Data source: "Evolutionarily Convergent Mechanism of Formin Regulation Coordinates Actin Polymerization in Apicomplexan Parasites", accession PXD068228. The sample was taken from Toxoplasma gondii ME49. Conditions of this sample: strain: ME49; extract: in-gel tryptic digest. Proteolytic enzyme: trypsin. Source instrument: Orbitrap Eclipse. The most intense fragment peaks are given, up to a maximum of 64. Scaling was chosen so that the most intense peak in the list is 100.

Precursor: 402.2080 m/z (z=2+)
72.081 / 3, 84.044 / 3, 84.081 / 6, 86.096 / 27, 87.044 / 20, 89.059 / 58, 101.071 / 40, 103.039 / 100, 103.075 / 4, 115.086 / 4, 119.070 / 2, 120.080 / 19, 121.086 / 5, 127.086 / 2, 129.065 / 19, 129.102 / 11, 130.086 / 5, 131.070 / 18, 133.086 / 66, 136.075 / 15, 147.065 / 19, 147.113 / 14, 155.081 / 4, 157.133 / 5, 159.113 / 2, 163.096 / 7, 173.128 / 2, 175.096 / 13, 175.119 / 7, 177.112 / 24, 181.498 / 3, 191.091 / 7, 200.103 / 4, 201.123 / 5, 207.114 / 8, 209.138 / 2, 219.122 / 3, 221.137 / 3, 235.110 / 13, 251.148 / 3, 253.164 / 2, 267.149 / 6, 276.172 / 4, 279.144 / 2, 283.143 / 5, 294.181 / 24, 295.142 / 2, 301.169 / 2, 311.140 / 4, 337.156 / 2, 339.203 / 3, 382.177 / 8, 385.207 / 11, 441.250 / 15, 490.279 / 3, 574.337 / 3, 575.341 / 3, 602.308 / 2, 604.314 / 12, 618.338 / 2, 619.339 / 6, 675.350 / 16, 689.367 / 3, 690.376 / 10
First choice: GAAYFFK - almost certain
Modifications: none | Calculated mass: 802.4014 Da | Mass error: +0.1 ppm | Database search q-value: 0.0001 | Source protein: Serine aminopeptidase S33 domain-containing protein (TGME49_286580, S8F5C0) | Residues: 520-526 | Species: Toxoplasma gondii | Precursor neutral mass: 802.401 Da | Stretches of unproven order: G1-A2
Identified fragments: {"a2": 101.071, "y2": 294.181, "b2": 129.065, "imm. F": 120.080, "y5": 675.350, "y3": 441.250, "imm. Y": 136.075, "y1": 147.113, "y4": 604.314, "y1-H2O": 129.102, "int AYF": 382.177, "imm. K-NH3": 84.081, "y1-NH3": 130.086, "imm. F M+1": 121.086, "y2-H2O": 276.172, "b3": 200.103}